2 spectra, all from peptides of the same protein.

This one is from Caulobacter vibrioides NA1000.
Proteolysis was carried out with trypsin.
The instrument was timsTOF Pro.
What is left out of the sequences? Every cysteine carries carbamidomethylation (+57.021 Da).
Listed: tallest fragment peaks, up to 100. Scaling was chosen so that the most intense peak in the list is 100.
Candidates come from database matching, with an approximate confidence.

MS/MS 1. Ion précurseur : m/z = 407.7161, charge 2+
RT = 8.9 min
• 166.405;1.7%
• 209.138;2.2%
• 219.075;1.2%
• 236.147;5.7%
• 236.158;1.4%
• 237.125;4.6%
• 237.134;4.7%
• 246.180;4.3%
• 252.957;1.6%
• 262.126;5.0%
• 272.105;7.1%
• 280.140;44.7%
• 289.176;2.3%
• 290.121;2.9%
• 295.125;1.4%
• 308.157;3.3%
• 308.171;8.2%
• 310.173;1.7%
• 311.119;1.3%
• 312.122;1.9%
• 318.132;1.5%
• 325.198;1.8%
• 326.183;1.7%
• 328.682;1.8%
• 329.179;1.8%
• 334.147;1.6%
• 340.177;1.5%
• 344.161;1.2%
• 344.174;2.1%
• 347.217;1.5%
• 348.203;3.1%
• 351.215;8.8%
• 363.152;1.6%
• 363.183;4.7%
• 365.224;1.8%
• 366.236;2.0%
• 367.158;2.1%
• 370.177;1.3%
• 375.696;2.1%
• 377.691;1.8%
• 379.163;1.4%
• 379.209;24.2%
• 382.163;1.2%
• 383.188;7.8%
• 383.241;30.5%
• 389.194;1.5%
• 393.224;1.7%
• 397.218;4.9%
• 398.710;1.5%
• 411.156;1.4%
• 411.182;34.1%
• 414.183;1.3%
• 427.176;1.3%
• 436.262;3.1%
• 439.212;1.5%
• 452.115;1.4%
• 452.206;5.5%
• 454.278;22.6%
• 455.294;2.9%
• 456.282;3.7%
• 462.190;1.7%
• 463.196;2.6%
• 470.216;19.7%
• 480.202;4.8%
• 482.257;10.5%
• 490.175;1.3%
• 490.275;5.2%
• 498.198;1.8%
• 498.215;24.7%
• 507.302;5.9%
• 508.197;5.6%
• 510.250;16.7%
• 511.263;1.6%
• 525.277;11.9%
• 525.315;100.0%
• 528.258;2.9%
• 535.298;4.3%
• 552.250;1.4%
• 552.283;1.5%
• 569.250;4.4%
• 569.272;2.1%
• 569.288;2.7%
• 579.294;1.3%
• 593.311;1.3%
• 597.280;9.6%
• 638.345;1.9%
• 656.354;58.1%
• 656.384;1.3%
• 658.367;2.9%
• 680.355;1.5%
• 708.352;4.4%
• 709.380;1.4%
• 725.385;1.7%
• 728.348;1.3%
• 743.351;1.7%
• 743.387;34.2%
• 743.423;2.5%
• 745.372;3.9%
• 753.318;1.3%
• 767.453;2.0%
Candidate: ASMAAHVK
Certainty: confident
Other candidates: -
What each peak is: 525.315 y5; 656.354 y6; 280.140 int(AAH); 743.387 y7; 411.182 int(MAAH); 383.241 y3; 379.209 int(AAHV); 454.278 y4; 308.171 int(AHV); 272.105 b3-H2O; 262.126 a3; 237.134 int(HV); 569.250 b6; 246.180 y2; 290.121 b3; 209.138 int(HV-CO); 328.682 y6++; 725.385 y7-H2O; 398.710 p-H2O++; 414.183 b5-H2O

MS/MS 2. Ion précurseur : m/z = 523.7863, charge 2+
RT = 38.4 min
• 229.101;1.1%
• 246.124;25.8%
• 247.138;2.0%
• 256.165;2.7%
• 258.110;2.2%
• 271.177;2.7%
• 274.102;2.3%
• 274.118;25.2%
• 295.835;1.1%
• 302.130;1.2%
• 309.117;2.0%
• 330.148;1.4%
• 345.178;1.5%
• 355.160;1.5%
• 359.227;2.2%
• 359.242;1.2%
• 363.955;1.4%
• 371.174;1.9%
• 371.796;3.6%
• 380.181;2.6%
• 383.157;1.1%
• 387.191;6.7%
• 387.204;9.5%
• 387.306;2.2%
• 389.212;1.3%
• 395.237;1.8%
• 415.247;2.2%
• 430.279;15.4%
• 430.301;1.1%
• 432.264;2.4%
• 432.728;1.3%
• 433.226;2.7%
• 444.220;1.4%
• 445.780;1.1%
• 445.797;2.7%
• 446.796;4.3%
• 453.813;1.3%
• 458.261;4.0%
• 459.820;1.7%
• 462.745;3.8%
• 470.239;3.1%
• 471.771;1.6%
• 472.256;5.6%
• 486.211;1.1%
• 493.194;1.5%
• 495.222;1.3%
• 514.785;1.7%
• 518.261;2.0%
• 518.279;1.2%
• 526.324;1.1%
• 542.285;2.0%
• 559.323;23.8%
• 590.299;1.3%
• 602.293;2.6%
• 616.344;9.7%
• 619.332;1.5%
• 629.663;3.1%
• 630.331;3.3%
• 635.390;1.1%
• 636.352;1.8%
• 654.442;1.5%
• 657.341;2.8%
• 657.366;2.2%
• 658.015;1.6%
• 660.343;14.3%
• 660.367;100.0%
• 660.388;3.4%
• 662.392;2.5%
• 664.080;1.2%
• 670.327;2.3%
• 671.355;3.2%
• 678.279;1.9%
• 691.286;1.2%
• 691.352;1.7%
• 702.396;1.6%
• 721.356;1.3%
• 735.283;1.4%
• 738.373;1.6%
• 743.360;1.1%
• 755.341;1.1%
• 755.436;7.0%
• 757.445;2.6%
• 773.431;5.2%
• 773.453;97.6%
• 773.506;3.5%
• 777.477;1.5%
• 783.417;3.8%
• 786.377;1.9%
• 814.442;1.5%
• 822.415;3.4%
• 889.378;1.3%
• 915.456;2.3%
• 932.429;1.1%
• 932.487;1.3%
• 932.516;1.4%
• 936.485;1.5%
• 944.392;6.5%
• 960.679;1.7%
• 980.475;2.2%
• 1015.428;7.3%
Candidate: SWLTEAALR
Certainty: confident
Other candidates: -
What each peak is: 660.367 y6; 773.453 y7; 246.124 a2; 274.118 b2; 559.323 y5; 430.279 y4; 387.204 b3; 755.436 y7-H2O; 470.239 b4-H2O; 256.165 int(AAL); 271.177 y2-NH3; 670.327 b6-H2O; 514.785 p-H2O++; 359.242 y3

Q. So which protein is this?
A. Urocanate hydratase (hutU, B8H2R9).

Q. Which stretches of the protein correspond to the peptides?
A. SWLTEAALR (22-30), ASMAAHVK (299-306).

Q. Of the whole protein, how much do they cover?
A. Coverage: 17 of 554 residues, 3%.